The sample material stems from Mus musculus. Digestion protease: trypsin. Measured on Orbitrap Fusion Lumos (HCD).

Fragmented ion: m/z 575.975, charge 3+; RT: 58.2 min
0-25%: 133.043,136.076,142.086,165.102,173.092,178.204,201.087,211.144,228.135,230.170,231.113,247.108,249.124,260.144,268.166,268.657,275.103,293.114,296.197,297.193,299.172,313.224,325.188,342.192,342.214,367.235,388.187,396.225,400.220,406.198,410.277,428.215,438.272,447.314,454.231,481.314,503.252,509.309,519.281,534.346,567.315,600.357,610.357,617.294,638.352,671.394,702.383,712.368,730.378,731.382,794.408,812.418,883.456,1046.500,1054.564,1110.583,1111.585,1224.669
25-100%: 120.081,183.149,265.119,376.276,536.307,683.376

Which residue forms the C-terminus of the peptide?
K = lysine.

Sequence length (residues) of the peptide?
Number of residues: 13.

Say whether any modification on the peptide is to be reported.
Yes. To report: carbamidomethylation on C12 and a TMT 6/10/11-plex tag on K13.

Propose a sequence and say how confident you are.
EYLPIGGLAEFC[Carbamidomethyl]K[TMT6plex]
Confidence: near certain

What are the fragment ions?
ion	m/z
imm. F	120.08
imm. C(cam)	133.04
imm. Y	136.08
internal AE-28	173.09
internal LP-28	183.15
internal AE	201.09
internal LP	211.14
internal IGG	228.14
intact tag	230.17
y2-17(2+)	260.14
a2	265.12
internal PIG	268.17
y2(2+)	268.66
b2-18	275.10
b2	293.11
internal GGLA	299.17
internal PIGG	325.19
y3(2+)	342.19
y1	376.28
b3-18	388.19
b3	406.20
internal PIGGL	438.27
b4	503.25
internal PIGGLA	509.31
y2-17	519.28
y2	536.31
y3	683.38
a7	702.38
b7-18	712.37
b7	730.38
y4-18	794.41
y4	812.42
y5	883.46
y8	1110.58

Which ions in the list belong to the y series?
y1, y2, y3, y4, y5 and y8.

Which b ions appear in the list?
b2, b3, b4 and b7.

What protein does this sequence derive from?
Aspartate aminotransferase, mitochondrial (Got2, P05202), residues 95 to 107.

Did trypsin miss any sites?
Zero missed sites.